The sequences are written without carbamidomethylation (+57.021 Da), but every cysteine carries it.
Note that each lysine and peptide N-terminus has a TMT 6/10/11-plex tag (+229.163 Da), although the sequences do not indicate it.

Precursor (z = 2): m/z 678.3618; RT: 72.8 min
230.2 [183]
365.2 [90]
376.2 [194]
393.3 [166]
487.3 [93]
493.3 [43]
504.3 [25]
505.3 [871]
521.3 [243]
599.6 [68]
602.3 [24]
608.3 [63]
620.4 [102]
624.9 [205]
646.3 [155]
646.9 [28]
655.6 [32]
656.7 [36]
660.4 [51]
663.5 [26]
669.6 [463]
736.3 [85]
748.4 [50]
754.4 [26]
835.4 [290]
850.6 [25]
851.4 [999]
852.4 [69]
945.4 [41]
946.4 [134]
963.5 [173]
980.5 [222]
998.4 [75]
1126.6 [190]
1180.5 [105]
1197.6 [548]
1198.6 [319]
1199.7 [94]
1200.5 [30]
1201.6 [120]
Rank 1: YQSQDEK [0.99]
Modified residues: only the fixed ones
Chemical formula: C53[13C]8H96N12[15N]2O20
Calculated monoisotopic mass: 1354.7134 Da
Precursor error: -3.2 ppm
Backbone bonds with an ion: 6 of 6
Protein match: Torsin-1A-interacting protein 1 (Tor1aip1, Q5PQX1)
Residues: 379-385
Taxon: Rattus norvegicus
Precursor neutral mass: 1354.709 Da
Order taken from the database: none
Explained peaks:
| m/z | ion |
|---|---|
| 365.2 | a1 |
| 376.2 | y1 |
| 393.3 | b1 |
| 487.3 | y2-18 |
| 493.3 | a2 |
| 504.3 | b2-17 |
| 505.3 | y2 |
| 521.3 | b2 |
| 602.3 | y3-18 |
| 608.3 | b3 |
| 620.4 | y3 |
| 669.6 | precursor-18^2+ |
| 736.3 | b4 |
| 748.4 | y4 |
| 835.4 | y5 |
| 851.4 | b5 |
| 852.4 | b5 iso1 |
| 945.4 | y6-18 |
| 946.4 | y6-17 |
| 963.5 | y6 |
| 980.5 | b6 |

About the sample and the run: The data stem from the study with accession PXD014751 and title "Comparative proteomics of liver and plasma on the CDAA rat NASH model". Species of origin: Rattus norvegicus. Recorded for this sample: strain: Han Wistar (RjHan:WI); time: 12 weeks on diet; diet: CDAA and CSAA animals mixed in one TMT plex. enzyme=trypsin. The measurements used Orbitrap Fusion Lumos as the mass spectrometer and CID for fragmentation. MS2 resolution: low (0.5 m/z tolerance).